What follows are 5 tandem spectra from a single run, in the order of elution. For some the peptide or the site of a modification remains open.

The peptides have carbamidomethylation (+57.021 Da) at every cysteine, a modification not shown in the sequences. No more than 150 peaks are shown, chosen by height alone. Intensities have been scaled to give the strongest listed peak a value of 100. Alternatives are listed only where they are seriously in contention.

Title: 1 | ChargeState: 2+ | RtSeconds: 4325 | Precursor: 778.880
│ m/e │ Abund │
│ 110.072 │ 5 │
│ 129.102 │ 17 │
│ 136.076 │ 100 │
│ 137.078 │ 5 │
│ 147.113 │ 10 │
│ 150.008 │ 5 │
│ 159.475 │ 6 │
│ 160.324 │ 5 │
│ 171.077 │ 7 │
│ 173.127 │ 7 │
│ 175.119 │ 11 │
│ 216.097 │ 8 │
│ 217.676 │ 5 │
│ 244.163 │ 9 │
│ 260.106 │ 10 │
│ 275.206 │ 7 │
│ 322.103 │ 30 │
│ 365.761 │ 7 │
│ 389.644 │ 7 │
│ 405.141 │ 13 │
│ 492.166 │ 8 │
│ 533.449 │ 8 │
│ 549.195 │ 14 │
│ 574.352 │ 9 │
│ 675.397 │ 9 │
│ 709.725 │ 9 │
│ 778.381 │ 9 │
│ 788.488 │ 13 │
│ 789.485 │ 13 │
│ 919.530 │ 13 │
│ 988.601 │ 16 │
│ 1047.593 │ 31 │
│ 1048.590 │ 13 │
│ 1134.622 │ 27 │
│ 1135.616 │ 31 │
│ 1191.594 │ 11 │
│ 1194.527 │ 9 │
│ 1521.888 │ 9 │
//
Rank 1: (+43.01)-DYTSGAMLTGELKK
Est. probability: 90%
Alternatives: none found
Intensity explained: 72% | Cleavages seen: 9 of 13 | Protein: Tryptophan--tRNA ligase, cytoplasmic (WARS1, P23381) | Neutral mass: 1555.745 Da | Residues whose order the peaks leave open: D1-Y2, G5-A6, G10-L12
Peak labels:
y1-18 129.102
imm. Y 136.076
imm. Y iso1 137.078
y1 147.113
int(SGA) 216.097
int(GAM) 260.106
y2 275.206
b2 322.103
b3-18 405.141
b4-18 492.166
b5-18 549.195
y5 574.352
y6 675.397
y7 788.488
y7 iso1 789.485
y8 919.530
y10 1047.593
y10 iso1 1048.590
y11 1134.622
y11 iso1 1135.616

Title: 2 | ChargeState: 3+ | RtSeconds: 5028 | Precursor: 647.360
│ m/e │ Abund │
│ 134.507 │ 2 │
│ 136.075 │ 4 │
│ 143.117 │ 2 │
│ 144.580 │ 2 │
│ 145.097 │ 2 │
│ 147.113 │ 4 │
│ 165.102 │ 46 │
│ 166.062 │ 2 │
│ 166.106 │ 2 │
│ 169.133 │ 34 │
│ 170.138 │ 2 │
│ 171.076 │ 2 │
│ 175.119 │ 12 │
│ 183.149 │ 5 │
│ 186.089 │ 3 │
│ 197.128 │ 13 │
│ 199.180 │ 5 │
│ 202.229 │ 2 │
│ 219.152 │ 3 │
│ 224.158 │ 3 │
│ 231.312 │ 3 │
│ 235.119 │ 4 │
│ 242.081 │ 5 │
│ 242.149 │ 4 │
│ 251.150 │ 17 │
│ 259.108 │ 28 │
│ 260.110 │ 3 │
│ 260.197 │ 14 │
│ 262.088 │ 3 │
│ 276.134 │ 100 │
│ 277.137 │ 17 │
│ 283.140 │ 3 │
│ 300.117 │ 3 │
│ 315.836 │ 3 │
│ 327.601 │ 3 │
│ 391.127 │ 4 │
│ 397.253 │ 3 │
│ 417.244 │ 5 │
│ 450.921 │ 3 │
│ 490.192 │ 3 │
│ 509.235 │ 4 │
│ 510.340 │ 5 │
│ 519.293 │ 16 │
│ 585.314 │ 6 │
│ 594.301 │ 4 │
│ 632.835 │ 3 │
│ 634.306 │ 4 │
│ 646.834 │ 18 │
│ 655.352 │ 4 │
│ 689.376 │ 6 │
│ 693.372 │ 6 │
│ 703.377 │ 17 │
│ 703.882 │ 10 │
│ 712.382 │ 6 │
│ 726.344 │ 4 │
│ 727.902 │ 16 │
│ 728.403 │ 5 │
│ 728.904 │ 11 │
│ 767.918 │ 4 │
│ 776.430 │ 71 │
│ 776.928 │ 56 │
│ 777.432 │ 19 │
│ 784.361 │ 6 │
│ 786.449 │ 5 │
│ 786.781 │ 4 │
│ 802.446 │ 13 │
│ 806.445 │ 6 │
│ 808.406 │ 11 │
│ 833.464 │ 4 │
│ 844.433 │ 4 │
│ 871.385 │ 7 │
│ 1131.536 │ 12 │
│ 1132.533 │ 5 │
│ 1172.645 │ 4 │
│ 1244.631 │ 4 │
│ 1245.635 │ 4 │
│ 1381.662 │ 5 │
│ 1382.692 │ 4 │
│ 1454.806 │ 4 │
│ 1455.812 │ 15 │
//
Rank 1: FQIPPNAELKYELHLK
Est. probability: 99%
Alternatives: none found
Intensity explained: 50% | Cleavages seen: 8 of 15 | Protein: Peptidyl-prolyl cis-trans isomerase FKBP4 (FKBP4, Q02790) | Neutral mass: 1939.058 Da | Residues whose order the peaks leave open: F1-Q2, P5-K10, Y11-E12
Peak labels:
imm. Y 136.075
y1 147.113
int(NA) 186.089
int(QI) 242.149
int(LH) 251.150
b2-17 259.108
b2-17 iso1 260.110
y2 260.197
b2 276.134
b2 iso1 277.137
int(PNA) 283.140
y3 397.253
int(PPNAE) 509.235
y4 510.340
y12(2+) 727.902
y12(2+) iso1 728.403
y13-17(2+) 767.918
y13(2+) 776.430
y13(2+) iso1 776.928
y13(2+) iso2 777.432
y6 802.446
y12 1454.806

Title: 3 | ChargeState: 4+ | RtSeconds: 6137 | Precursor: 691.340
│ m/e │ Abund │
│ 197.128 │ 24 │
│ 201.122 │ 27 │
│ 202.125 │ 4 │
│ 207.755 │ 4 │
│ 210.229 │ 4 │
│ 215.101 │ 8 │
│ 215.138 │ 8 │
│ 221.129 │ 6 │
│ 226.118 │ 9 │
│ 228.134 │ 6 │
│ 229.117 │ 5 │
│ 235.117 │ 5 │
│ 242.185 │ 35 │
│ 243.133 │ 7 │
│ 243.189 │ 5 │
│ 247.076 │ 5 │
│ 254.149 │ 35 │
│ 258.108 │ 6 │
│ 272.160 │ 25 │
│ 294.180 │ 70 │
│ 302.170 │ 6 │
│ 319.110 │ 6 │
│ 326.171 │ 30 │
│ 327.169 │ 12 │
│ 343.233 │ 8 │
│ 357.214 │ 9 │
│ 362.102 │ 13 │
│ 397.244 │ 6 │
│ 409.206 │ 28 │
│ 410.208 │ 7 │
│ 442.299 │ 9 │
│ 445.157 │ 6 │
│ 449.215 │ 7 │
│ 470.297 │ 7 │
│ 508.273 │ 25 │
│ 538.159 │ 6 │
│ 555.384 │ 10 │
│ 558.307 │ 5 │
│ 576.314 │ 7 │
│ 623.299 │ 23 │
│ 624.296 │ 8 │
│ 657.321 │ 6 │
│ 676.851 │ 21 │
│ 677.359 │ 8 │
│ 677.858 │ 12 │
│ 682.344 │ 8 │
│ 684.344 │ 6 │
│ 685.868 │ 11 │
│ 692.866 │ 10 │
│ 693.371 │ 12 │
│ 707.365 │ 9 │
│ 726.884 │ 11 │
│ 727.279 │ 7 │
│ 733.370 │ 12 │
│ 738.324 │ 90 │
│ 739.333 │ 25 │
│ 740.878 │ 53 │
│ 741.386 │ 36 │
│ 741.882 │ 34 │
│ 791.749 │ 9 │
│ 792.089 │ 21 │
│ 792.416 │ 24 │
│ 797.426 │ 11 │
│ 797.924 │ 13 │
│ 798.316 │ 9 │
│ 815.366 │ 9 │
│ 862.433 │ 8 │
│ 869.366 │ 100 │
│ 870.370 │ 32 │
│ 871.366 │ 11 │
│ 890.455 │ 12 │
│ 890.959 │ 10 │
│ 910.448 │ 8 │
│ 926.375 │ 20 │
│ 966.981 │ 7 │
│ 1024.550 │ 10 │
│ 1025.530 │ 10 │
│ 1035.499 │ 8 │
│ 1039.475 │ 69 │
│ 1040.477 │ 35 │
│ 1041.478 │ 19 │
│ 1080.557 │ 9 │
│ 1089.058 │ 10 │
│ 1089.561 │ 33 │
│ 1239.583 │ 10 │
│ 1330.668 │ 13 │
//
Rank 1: LKTVLSANADHMAQIEGLMDDVDFK via the M+1 peak
Est. probability: 60%
Alternatives: LKTVLSANADHMAQ(+0.98)IEGLMDDVDFK (prob. 25%)
Protein: Hypoxia up-regulated protein 1 (HYOU1, Q9Y4L1) | Neutral mass: 2761.331 Da (M+1 peak)
Peak labels (best match):
int(TV) 201.122
int(TV) iso1 202.125
int(DV) 215.101
int(IE-28) 215.138
b2 242.185
int(IE) 243.133
b2 iso1 243.189
int(MD) 247.076
int(LSA-18) 254.149
int(LSA) 272.160
y2 294.180
b3 343.233
int(MDD) 362.102
y3 409.206
y3 iso1 410.208
b4 442.299
int(DDVD) 445.157
y4 508.273
b5 555.384
y5 623.299
y5 iso1 624.296
b13(2+) 676.851
y6 738.324
y6 iso1 739.333
b14(2+) 740.878
b14(2+) iso1 741.386
b14(2+) iso2 741.882
b15(2+) 797.426
b15(2+) iso1 797.924
y7 869.366
y7 iso1 870.370
y7 iso2 871.366
b17(2+) 890.455
b17(2+) iso1 890.959
y9 1039.475
y9 iso1 1040.477
y9 iso2 1041.478

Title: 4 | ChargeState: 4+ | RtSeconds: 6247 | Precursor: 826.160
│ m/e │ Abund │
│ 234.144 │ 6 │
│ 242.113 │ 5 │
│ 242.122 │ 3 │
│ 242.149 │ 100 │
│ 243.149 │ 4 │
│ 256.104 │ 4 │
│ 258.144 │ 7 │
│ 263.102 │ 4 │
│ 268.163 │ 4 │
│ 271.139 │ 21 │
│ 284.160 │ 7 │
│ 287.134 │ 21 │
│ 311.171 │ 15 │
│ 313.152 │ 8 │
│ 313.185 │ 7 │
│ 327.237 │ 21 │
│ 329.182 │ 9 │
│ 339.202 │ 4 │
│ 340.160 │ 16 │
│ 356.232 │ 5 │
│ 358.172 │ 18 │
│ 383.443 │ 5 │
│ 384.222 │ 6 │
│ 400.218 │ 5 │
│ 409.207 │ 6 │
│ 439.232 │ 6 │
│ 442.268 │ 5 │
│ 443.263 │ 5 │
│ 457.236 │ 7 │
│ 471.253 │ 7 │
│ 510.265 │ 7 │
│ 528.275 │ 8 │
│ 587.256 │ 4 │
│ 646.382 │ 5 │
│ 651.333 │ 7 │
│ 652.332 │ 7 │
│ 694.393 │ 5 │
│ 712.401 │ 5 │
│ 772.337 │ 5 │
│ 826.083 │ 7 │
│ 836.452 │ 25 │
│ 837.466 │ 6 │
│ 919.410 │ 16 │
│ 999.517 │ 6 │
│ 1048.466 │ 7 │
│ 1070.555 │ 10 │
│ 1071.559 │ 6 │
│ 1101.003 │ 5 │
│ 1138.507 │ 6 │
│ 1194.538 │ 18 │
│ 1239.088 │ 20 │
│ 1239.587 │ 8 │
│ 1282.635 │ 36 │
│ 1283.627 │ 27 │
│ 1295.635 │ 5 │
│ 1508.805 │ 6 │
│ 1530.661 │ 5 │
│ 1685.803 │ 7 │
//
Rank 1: LGALSGAAALGFASYGAHGAQ(+0.98)FPDAYGKELFDK
Est. probability: 80%
Alternatives: LGALSGAAALGFASYGAHGAQFPDAYGKELFDK via the M+1 peak (prob. 5%)
Either deamidation, or the instrument picked a heavier isotope.
Protein: Transmembrane protein 256 (TMEM256, Q8N2U0) | Neutral mass: 3300.611 Da
Peak labels (best match):
b3 242.149
int(KE) 258.144
int(FD) 263.102
int(GAAA) 271.139
int(SGAA) 287.134
int(AALG) 313.185
int(GALS) 329.182
y3 409.207
b5 442.268
y5 651.333
b9-18 694.393
b9 712.401
y7 836.452
y8 999.517
y9 1070.555
y9 iso1 1071.559
y23(2+) 1239.088
y23(2+) iso1 1239.587
y11 1282.635
y11 iso1 1283.627
y24(2+) 1295.635

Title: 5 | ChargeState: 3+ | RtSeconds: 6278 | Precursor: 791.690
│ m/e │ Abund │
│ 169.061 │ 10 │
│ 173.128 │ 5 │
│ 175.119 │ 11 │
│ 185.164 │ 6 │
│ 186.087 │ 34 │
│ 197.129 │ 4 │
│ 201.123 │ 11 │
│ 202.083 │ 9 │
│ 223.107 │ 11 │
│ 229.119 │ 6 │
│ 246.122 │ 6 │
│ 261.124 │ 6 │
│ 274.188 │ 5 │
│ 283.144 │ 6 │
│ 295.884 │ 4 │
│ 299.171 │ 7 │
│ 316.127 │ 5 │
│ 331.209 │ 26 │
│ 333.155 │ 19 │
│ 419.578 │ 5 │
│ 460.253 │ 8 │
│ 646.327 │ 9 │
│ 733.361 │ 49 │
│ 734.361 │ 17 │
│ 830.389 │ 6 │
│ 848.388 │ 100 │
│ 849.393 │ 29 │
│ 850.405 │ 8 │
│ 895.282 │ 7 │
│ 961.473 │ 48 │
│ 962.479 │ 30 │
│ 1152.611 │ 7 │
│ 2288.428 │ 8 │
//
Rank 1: GQFYQCDLDGNLLDSWEGVR via the M+1 peak
Est. probability: 45%
Alternatives: GQFYQCDLDGN(+0.98)LLDSWEGVR (prob. 25%); GQFYQ(+0.98)CDLDGNLLDSWEGVR (prob. 20%)
Protein: WD repeat-containing protein 26 (WDR26, Q9H7D7) | Neutral mass: 2372.048 Da (M+1 peak)
Peak labels (best match):
b2-17 169.061
y1 175.119
b2 186.087
int(DL-28) 201.123
int(DL) 229.119
y2 274.188
b3-17 316.127
y3 331.209
b3 333.155
y4 460.253
y5 646.327
y6 733.361
y6 iso1 734.361
y7 848.388
y7 iso1 849.393
y8 961.473
y8 iso1 962.479

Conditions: The specimen is from Homo sapiens. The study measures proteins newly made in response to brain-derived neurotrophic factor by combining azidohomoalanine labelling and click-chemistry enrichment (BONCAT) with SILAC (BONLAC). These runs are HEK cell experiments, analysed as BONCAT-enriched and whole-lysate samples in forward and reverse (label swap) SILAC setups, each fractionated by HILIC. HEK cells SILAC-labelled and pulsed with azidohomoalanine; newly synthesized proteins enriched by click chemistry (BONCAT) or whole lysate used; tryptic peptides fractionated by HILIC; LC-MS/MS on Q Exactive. The sample: material: cultured cells; fraction: HILIC fraction 13. The digesting enzyme was trypsin. MS2 fragmentation method: HCD.